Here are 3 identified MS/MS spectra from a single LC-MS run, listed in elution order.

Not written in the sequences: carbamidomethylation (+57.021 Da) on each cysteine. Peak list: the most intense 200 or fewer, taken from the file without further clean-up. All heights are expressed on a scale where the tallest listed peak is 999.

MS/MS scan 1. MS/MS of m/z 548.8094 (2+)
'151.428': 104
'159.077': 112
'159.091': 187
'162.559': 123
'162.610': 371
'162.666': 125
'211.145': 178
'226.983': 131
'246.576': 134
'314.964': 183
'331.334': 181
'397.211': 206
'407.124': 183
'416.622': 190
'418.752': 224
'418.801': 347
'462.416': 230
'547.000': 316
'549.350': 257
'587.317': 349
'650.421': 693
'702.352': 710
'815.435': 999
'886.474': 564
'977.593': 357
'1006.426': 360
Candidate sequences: {"LPALDLANNR": "probable"}
Peak labels: 211.145 [b2], 397.211 [PALD internal], 702.352 [y6], 815.435 [y7], 886.474 [y8]

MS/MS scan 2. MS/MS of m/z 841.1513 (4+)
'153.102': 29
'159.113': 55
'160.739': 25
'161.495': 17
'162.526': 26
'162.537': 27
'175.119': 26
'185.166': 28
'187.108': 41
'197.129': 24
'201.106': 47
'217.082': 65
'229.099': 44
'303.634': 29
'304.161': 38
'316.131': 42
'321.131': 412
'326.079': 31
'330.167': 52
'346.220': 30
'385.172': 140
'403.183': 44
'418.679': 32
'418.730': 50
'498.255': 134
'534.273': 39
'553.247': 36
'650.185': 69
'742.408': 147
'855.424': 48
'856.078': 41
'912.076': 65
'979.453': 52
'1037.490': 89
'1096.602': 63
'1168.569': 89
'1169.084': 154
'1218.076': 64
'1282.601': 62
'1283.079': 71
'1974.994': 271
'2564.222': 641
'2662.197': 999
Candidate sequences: {"SVSEILAPMSGSEPEDLREAS(ph)PEKPLVEER": "probable"}
Peak labels: 159.113 [a2], 175.119 [y1], 187.108 [b2], 201.106 [PM-CO internal], 217.082 [SE internal], 229.099 [PM internal], 304.161 [y2], 316.131 [PMS internal], 330.167 [SEI internal], 385.172 [b4-H2O], 403.183 [b4], 498.255 [b5-H2O], 742.408 [y6], 1037.490 [y17++], 1096.602 [y9], 1168.569 [y21-H3PO4++], 1282.601 [y23-H3PO4++], 1283.079 [y22++], 2564.222 [y23-H3PO4], 2662.197 [y23]

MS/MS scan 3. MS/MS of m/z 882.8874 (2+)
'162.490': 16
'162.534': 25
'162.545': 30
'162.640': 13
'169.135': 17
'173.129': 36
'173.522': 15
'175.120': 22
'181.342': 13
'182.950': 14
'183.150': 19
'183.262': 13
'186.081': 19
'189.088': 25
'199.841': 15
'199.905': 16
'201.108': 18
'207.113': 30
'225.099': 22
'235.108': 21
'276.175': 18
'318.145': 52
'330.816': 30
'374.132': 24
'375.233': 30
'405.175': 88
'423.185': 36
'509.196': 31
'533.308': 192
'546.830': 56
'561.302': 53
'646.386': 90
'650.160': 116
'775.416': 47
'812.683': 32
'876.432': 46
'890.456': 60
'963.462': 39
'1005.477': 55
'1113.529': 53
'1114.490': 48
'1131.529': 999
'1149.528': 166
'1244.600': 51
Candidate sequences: {"TSFSIGS(ph)DDEIGTLSR": "probable"}
Peak labels: 175.120 [y1], 189.088 [b2], 207.113 [SF-CO internal], 235.108 [SF internal], 318.145 [b3-H2O], 375.233 [y3], 405.175 [b4-H2O], 423.185 [b4], 533.308 [y5], 646.386 [y6], 775.416 [y7], 890.456 [y8], 1005.477 [y9], 1131.529 [y11-H3PO4], 1244.600 [y12-H3PO4]

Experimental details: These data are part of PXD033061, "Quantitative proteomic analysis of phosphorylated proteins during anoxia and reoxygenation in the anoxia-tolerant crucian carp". The sample derives from Carassius carassius. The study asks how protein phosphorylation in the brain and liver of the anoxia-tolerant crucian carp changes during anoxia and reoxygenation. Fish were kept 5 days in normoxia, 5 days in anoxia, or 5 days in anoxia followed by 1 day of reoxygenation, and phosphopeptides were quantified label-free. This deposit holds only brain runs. Brain tissue lysed, acetone-precipitated, reduced, alkylated and trypsin-digested; phosphopeptides enriched on TiO2; nano-LC C18 50 cm, 180 min gradient; Q Exactive data-dependent top-10 HCD, label-free quantitation. Experimental condition: material: brain; extract: phosphopeptides (TiO2 enrichment). Digested with trypsin. MS used: Q Exactive.